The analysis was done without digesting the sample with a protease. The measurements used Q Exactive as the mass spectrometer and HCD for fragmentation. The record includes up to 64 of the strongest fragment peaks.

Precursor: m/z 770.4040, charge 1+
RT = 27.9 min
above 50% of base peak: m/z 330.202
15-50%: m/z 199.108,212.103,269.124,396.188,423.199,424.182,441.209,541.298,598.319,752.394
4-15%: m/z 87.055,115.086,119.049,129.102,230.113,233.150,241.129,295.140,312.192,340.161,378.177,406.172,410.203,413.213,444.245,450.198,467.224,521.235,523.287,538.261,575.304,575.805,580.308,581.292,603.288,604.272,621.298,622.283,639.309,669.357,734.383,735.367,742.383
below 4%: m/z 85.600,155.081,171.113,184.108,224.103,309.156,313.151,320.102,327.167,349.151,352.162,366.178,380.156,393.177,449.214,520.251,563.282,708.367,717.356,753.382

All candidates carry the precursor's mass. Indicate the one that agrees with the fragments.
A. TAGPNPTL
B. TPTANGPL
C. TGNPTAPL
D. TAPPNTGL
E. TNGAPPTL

A (TAGPNPTL).

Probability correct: 0.99
Ions assigned: 233.150 y(2), 330.202 y(3), 444.245 y(4), 541.298 y(5), 598.319 y(6), 669.357 y(7), 230.113 b(3), 327.167 b(4), 441.209 b(5), 538.261 b(6), 639.309 b(7), 312.192 y(3)-H2O, 523.287 y(5)-H2O, 580.308 y(6)-H2O, 581.292 y(6)-NH3, 309.156 b(4)-H2O, 423.199 b(5)-H2O, 424.182 b(5)-NH3, 520.251 b(6)-H2O, 521.235 b(6)-NH3, 621.298 b(7)-H2O, 622.283 b(7)-NH3, 413.213 a(5), 752.394 prec-H2O, 753.382 prec-NH3, 155.081 internal GP, 171.113 internal PT-CO, 184.108 internal PN-CO, 199.108 internal PT, 212.103 internal PN, 269.124 internal GPN, 295.140 internal NPT-H2O, 313.151 internal NPT, 340.161 internal AGPN, 366.178 internal GPNP, 410.203 internal PNPT, 87.055 imm(N)